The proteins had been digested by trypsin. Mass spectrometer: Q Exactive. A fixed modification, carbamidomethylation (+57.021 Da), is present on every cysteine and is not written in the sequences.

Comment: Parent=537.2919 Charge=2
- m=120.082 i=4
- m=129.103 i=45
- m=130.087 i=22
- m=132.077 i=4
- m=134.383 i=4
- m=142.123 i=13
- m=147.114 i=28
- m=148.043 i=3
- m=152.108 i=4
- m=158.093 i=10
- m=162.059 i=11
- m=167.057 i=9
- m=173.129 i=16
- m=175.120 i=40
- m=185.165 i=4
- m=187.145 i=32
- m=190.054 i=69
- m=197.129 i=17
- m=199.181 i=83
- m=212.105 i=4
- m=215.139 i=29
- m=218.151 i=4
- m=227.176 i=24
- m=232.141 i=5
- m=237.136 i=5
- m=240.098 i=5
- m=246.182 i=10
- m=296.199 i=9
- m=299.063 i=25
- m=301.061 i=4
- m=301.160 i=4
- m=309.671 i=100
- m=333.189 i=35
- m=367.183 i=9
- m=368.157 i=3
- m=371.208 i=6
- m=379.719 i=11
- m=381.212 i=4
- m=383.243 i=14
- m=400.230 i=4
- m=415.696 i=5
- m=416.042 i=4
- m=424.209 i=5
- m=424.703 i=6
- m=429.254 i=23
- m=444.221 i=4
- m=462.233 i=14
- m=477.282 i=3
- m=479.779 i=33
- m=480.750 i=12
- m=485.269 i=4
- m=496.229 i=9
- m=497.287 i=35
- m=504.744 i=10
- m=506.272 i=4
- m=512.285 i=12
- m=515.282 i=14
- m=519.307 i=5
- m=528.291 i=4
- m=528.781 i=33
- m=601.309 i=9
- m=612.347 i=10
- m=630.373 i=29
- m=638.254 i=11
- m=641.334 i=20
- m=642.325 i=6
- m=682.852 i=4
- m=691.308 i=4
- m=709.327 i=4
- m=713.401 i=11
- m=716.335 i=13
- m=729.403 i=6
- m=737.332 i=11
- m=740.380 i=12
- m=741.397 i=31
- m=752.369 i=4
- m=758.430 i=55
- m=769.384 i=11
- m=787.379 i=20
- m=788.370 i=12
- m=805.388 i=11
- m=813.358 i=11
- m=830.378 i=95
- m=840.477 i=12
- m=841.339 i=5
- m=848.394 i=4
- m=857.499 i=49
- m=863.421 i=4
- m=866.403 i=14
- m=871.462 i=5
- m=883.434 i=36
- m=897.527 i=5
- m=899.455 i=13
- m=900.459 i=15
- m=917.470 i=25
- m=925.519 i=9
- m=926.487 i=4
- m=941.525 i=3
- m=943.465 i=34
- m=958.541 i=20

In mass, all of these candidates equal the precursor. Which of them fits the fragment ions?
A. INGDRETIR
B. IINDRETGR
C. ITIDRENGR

B, IINDRETGR.

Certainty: near certain
Annotation:
y1-NH3: 158.093
y1: 175.120
a2: 199.181
b2: 227.176
y2: 232.141
y5-NH3++: 301.160
y5++: 309.671
y3: 333.189
y6++: 367.183
y7-NH3++: 415.696
y7++: 424.209
y4-H2O: 444.221
y4: 462.233
y8++: 480.750
precursor-H2O++: 528.291
precursor-NH3++: 528.781
y5-NH3: 601.309
b5: 612.347
a6: 713.401
y6-NH3: 716.335
b6: 741.397
y7-NH3: 830.378
a8: 871.462
b8: 899.455
y8-NH3: 943.465